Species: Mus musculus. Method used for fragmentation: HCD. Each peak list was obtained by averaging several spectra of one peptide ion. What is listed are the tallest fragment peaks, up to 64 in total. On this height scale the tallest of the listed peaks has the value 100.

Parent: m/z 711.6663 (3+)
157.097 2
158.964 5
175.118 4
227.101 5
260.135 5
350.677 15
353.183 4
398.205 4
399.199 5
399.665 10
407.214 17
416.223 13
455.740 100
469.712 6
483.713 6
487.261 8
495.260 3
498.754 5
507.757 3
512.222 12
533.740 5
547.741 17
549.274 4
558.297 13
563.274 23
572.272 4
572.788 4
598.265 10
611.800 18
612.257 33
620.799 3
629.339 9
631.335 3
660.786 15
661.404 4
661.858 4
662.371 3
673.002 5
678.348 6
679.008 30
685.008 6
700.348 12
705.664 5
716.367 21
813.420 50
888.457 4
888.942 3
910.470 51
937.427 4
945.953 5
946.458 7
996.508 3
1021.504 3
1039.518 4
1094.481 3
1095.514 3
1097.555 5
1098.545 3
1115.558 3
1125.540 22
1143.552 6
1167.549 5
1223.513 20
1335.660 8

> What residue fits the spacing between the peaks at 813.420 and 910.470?
Difference 97.050, in line with proline (P) (residue mass 97.053).

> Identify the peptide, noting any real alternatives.
(+144.10)-DSGARS(+79.97)PAGAEPPSAAAPSGR, probability 0.95

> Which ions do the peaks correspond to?
175.118 is y1; 227.101 is int EP; 260.135 is b1; 350.677 is b6-H3PO4^2+; 353.183 is int PPSA; 398.205 is int PSAAA; 399.199 is y4-NH3; 399.665 is b6^2+; 407.214 is y9^2+; 416.223 is y4; 455.740 is y10^2+; 483.713 is b8^2+; 487.261 is y5; 495.260 is int PPSAAA; 498.754 is b10-H3PO4^2+; 512.222 is b9^2+; 547.741 is b10^2+; 558.297 is y6; 563.274 is b11-H3PO4^2+; 611.800 is b12-H3PO4^2+; 612.257 is b11^2+; 629.339 is y7; 660.786 is b12^2+; 679.008 is prec-H3PO4^3+; 700.348 is b6-H3PO4; 705.664 is prec-H2O^3+; 716.367 is y8; 813.420 is y9; 910.470 is y10; 937.427 is y20^2+; 1021.504 is y11-H2O; 1039.518 is y11; 1094.481 is b10; 1125.540 is b11-H3PO4; 1223.513 is b11; 1335.660 is y15

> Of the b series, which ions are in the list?
b1, b6, b8, b9, b10, b11 and b12.

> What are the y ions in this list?
y1, y4, y5, y6, y7, y8, y9, y10, y11, y15 and y20.

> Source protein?
Mitogen-activated protein kinase kinase kinase 1 (Map3k1, P53349), residues 137 to 157.